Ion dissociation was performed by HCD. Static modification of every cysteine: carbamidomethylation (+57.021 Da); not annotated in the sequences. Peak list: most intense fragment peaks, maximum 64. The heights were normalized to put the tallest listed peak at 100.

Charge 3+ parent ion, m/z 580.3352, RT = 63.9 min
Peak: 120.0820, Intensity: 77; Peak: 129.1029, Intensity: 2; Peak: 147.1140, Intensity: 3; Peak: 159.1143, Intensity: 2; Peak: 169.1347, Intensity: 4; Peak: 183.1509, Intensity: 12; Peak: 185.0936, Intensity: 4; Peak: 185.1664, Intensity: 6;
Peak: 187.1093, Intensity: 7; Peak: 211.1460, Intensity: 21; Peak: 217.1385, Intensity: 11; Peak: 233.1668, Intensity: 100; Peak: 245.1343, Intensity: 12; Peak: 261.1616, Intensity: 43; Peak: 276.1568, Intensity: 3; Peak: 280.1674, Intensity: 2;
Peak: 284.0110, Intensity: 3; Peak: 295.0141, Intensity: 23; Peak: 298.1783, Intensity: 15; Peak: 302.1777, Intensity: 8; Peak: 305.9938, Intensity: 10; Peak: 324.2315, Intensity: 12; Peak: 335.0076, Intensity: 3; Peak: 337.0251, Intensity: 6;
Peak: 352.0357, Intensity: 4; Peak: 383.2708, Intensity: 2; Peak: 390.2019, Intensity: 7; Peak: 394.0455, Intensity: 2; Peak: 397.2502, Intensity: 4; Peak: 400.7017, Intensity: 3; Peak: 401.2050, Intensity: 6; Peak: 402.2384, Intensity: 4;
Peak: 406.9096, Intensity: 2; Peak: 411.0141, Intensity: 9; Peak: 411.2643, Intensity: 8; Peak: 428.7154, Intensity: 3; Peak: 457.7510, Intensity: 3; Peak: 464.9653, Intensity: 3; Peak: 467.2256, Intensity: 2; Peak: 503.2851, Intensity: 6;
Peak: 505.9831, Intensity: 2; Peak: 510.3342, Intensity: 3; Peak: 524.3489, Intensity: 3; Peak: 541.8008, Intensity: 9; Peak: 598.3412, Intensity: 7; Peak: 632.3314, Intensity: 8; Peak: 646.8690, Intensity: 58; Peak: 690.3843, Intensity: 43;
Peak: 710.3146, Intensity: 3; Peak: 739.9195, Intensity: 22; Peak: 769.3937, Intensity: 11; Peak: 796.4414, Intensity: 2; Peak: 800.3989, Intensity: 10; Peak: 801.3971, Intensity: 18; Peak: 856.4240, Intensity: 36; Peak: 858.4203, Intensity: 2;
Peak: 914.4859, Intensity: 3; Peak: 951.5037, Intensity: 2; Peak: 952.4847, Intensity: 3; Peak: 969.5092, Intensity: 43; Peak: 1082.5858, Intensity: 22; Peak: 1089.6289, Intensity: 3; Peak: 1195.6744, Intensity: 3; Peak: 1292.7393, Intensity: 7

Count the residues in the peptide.
The peptide has 15 residues.

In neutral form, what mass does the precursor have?
1737.984 Da, obtained as 3 × (m/z − 1.00728).

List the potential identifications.
FLVSPLIISHEINQ(deam)K [95%]

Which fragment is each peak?
120.0820 is imm F, 129.1029 is y1-18, 147.1140 is y1, 159.1143 is int. VS-28, 183.1509 is int. PL-28, 185.0936 is int. SP, 187.1093 is int. VS, 211.1460 is int. PL, 233.1668 is a2, 261.1616 is b2, 276.1568 is y2, 280.1674 is int. SPL-18, 298.1783 is int. SPL, 324.2315 is int. PLI, 390.2019 is y3, 397.2502 is int. LVSP, 411.2643 is int. SPLI, 428.7154 is y7^2, 467.2256 is int. ISHE, 503.2851 is y4, 524.3489 is int. PLIIS, 541.8008 is y9^2, 598.3412 is y10^2, 632.3314 is y5, 646.8690 is y11^2, 690.3843 is y12^2, 739.9195 is y13^2, 769.3937 is y6, 856.4240 is y7, 951.5037 is y8-18, 952.4847 is y8-17, 969.5092 is y8, 1082.5858 is y9, 1195.6744 is y10, 1292.7393 is y11

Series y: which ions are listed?
y1, y2, y3, y4, y5, y6, y7, y8, y9, y10, y11, y12 and y13.

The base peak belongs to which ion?
The peak at m/z 233.1668 is assigned to a2, which represents the first 2 residues (FL), charge 1+, minus CO.